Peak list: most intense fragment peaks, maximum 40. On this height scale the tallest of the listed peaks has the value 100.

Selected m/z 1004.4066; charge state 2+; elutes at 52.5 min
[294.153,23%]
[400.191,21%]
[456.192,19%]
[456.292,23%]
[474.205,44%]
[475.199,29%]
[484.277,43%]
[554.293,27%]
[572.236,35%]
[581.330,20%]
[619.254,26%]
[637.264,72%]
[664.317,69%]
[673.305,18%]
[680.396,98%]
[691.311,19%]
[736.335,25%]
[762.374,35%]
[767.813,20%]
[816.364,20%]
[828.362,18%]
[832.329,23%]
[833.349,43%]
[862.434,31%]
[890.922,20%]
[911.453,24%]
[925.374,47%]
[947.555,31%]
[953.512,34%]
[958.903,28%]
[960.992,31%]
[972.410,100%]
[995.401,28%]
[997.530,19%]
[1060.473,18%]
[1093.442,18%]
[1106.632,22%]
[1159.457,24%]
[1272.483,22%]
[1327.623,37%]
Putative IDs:
1. GTWEYVDGEHFDDYM[Oxidation]K (very likely)
PTMs: oxidation on M15
Theoretical neutral mass: 2006.7993 Da
Precursor error: -0.3 ppm
Share of listed intensity explained: 40%
Cleavages seen: 7 of 15
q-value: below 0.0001
Measured neutral mass: 2006.799 Da
Order taken from the database: G1-T2, D7-D12, D13-Y14, M15-K16
Fragment assignments: y2 +M[Oxidation]K at 294.153, y4 +DY at 572.236, y10 at 1272.483, y12²⁺ +YV at 767.813, y13²⁺ +E at 832.329, y14²⁺ +W at 925.374, b4 at 474.205, b5 +Y at 637.264, b6 +V at 736.335, b4-H2O at 456.192, b5-H2O at 619.254, b7-H2O at 833.349, precursor-CH4SO²⁺ at 972.410, precursor-H2O²⁺ at 995.401

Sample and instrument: The analysed material came from Adineta vaga. Experimental condition: material: whole animal soluble protein extract. The proteins were cleaved with trypsin. The spectra were recorded on timsTOF Pro.